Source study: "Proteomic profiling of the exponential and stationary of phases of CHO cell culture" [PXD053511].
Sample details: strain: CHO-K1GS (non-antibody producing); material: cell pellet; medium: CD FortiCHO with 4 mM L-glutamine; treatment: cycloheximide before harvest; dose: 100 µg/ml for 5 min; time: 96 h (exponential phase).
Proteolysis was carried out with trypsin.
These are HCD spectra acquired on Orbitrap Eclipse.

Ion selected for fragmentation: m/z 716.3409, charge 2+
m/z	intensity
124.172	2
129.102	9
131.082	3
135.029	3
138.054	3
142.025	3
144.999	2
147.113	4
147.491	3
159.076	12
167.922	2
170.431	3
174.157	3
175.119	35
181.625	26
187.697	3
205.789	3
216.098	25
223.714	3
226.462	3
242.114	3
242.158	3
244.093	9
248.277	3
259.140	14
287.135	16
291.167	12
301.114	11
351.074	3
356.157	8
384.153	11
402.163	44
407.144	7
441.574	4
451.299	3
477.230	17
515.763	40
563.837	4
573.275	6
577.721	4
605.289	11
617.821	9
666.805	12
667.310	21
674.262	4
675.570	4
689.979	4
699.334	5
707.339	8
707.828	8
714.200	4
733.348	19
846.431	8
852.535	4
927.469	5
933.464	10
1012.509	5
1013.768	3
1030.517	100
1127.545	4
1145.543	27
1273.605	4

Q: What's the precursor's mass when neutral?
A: 1430.667 Da [(m/z − 1.00728) × 2].

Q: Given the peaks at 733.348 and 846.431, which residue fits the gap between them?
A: A difference of 113.083 is observed; it matches leucine or isoleucine (L/I), residue mass 113.084.

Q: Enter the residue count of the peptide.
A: Its length is 15 residues.

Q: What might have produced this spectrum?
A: TGGADPSLQQGEGSK
How sure: firm

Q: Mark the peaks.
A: 1030.517 -> y10, 402.163 -> b5, 515.763 -> y10(2+), 1145.543 -> y11, 216.098 -> b3, 733.348 -> y7, 477.230 -> y5, 287.135 -> b4, 259.140 -> a4, 159.076 -> b2, 291.167 -> y3, 301.114 -> int GGAD, 605.289 -> y6, 384.153 -> b5-H2O, 933.464 -> y9, 244.093 -> int GAD, 129.102 -> y1-H2O, 707.339 -> p-H2O(2+), 846.431 -> y8, 707.828 -> p-NH3(2+), 573.275 -> y11(2+), 1012.509 -> y10-H2O, 699.334 -> b8, 1273.605 -> y13, 147.113 -> y1, 131.082 -> a2

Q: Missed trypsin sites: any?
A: Missed sites: 0.

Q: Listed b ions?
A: b2, b3, b4, b5 and b8.

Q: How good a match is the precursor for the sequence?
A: By calculation the m/z is 716.3392, which means an error of +2.4 ppm.

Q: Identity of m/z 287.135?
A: m/z 287.135, ion b4, the first 4 residues (TGGA), charge 1+.